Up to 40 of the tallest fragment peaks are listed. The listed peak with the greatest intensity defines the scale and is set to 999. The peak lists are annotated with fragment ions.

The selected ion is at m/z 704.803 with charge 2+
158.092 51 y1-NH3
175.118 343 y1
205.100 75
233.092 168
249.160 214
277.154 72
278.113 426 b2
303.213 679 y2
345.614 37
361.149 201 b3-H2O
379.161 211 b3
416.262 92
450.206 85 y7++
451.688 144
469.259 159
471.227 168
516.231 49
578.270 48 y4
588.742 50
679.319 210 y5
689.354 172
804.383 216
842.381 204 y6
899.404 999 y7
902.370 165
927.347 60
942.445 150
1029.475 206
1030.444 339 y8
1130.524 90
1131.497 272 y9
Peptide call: YNTMGYTC[+57.0215]DKR
Certainty: 99%
Elemental formula: C58H89N17O20S2; Share of listed intensity explained: 64%; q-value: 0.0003; Observed mass: 1407.591 Da; Residues whose order the peaks leave open: Y1-N2, C8-D9

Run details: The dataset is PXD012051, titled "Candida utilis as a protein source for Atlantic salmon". Material from Salmo salar was analysed. Conditions of this sample: material: blood plasma. The proteins were cleaved with trypsin. MS instrument: Q Exactive.